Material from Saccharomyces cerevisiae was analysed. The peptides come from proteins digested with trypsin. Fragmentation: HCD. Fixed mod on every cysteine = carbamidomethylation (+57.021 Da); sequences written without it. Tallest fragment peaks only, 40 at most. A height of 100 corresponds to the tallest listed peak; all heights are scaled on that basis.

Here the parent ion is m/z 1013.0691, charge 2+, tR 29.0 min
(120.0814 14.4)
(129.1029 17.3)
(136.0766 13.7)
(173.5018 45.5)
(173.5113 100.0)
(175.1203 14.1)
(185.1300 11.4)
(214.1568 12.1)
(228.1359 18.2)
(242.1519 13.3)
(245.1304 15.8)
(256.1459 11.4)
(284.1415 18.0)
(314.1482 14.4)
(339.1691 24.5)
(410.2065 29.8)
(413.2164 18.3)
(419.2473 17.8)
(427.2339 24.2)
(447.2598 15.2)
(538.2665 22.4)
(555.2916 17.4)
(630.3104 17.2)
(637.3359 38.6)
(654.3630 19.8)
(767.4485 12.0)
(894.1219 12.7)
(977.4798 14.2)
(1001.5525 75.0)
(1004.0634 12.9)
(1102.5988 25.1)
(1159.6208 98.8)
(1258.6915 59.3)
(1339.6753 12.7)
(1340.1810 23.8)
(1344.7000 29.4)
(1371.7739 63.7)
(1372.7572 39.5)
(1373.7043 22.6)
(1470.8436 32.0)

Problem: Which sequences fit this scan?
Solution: QINAQVIVGTPGTVLDLMR (confidence 99%)

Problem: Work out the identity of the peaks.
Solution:
ion	m/z
y1	175.1203
a2	214.1568
internal IN	228.1359
b2	242.1519
internal NAQ	314.1482
b3-NH3	339.1691
b4-NH3	410.2065
internal NAQV	413.2164
y3	419.2473
b4	427.2339
b5-NH3	538.2665
b5	555.2916
b6-NH3	637.3359
b6	654.3630
b7	767.4485
y9	1001.5525
prec-H2O(2+)	1004.0634
y10	1102.5988
y11	1159.6208
y12	1258.6915
y13	1371.7739
y14	1470.8436

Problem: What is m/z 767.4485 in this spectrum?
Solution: m/z 767.4485: b7, the first 7 residues (QINAQVI), charge 1+.

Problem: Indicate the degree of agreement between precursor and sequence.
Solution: Against the calculated m/z of 1013.0617, the error is +7.3 ppm.

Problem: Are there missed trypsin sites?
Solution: It has none.

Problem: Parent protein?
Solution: ATP-dependent RNA helicase DBP5 (DBP5, P20449), residues 206 to 224.